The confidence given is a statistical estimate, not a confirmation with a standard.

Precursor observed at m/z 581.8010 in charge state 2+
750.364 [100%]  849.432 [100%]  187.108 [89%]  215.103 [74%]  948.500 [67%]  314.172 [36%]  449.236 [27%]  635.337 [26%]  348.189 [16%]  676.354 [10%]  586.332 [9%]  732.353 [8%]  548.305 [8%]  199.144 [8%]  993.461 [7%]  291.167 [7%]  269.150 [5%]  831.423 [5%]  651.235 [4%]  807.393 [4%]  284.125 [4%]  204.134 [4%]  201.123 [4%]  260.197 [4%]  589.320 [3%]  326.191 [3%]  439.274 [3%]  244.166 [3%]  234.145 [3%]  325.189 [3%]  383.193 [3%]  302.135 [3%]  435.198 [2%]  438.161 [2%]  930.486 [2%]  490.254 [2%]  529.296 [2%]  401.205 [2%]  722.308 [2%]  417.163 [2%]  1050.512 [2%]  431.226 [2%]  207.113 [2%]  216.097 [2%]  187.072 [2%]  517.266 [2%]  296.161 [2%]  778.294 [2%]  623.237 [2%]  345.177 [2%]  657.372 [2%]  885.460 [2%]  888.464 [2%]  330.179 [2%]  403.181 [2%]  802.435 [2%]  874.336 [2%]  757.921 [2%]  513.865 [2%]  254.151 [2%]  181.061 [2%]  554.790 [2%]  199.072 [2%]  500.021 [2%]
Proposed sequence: DVVVDSVTGSGK
Match confidence: 0.99
Also possible: none found
PTMs: none
Calculated monoisotopic mass: 1161.5877 Da
Precursor mass error: -0.2 ppm
Matched intensity: 84%
Bonds covered: 9 of 11
Protein match: ATP-dependent rRNA helicase SPB4 (SPB4, P25808)
Position in protein: 46-57
Organism: Saccharomyces cerevisiae
Observed mass: 1161.587 Da
Residues whose order the peaks leave open: D1-V2, G11-K12
Fragment ions: {"y2": 204.134, "y3": 291.167, "y4": 348.189, "y5": 449.236, "y6": 548.305, "y7": 635.337, "y8": 750.364, "y9": 849.432, "y10": 948.500, "b2": 215.103, "b3": 314.172, "y4-H2O": 330.179, "y5-H2O": 431.226, "y8-H2O": 732.353, "y9-H2O": 831.423, "y10-H2O": 930.486, "b3-H2O": 296.161, "a2": 187.108, "VV internal": 199.144, "VT internal": 201.123, "VDS-H2O internal": 284.125, "VDS internal": 302.135, "SVTG internal": 345.177, "VVDS internal": 401.205, "DSVT internal": 403.181}

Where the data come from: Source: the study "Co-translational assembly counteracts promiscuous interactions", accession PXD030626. Sample organism: Saccharomyces cerevisiae. Recorded for this sample: material: affinity pull-down eluate. Peptides were produced with trypsin as the protease. The experiment used Orbitrap Fusion Lumos as its mass spectrometer. Where isotope peaks gave a fragment's charge, it was converted to its singly charged m/z.